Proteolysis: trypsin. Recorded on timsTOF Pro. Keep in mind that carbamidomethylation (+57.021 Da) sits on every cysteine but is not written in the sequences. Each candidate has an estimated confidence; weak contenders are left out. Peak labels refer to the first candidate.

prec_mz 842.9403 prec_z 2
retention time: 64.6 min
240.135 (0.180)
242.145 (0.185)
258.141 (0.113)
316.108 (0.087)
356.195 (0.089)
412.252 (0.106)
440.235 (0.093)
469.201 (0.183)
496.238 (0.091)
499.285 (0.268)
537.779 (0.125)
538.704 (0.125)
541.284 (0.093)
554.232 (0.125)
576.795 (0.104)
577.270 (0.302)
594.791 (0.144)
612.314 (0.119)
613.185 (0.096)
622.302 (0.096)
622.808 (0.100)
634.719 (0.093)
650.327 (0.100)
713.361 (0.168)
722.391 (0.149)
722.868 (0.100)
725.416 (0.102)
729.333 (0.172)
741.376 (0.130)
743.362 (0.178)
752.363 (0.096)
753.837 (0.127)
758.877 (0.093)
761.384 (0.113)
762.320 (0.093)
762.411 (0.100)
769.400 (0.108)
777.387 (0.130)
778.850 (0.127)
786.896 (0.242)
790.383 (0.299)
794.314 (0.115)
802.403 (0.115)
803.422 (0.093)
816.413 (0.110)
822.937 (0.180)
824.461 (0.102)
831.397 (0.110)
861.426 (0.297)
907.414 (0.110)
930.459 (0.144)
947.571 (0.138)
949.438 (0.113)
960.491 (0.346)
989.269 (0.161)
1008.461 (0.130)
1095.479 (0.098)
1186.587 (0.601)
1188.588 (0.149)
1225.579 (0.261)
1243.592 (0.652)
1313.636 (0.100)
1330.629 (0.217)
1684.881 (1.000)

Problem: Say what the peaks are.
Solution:
mz,ion
577.270,y4
790.383,y6 +NV
861.426,y7 +A
960.491,y8 +V
1186.587,y10 +PE
1243.592,y11 +G
622.302,y11 2+
1330.629,y12 +S
242.145,b2 +LQ
499.285,b5 +LSG
824.461,b8 +PEV
1225.579,y11-H2O
1313.636,y12-NH3
713.361,y13-H2O 2+
777.387,y14-H2O 2+
622.808,y11 2+ 13C

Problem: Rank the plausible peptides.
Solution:
* LQLSGPEVANVELCR, confident